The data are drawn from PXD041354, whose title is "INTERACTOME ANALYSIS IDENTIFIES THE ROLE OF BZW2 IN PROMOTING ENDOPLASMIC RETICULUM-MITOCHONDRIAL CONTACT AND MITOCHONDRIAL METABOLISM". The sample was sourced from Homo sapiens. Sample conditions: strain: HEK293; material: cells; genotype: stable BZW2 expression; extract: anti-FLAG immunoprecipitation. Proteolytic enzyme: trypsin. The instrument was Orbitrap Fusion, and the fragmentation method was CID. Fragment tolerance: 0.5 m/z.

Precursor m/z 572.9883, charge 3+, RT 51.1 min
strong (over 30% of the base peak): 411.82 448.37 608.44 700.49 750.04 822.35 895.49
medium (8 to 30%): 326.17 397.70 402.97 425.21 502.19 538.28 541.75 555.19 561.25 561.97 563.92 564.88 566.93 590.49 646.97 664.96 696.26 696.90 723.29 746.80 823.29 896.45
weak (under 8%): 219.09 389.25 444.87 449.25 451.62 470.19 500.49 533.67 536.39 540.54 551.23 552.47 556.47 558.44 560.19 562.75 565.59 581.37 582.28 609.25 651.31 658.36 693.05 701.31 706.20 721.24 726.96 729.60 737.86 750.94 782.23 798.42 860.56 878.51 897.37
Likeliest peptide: VK[+8.0142]EDENVPFLLVGNK[+8.0142]
How sure: 99%
Theoretical neutral mass: 1715.9429 Da
Precursor error: +0.1 ppm
Bonds covered: 8 of 14
Source protein: Ras-related protein Ral-A (RALA, P11233)
Protein positions: 114-128
Measured neutral mass: 1715.943 Da
Order not fixed by the main ion series: V1-E5, G13-K15
Fragment ions: 326.17: y3, 425.21: y4, 538.28: y5, 651.31: y6, 798.42: y7, 895.49: y8, 448.37: y8^2, 555.19: y10^2, 723.29: b6, 822.35: b7, 411.82: b7^2, 590.49: b10^2, 646.97: b11^2, 696.26: b12^2, 878.51: y8-NH3, 219.09: b2-NH3, 566.93: p-H2O^3, 823.29: b7+i, 896.45: y8+i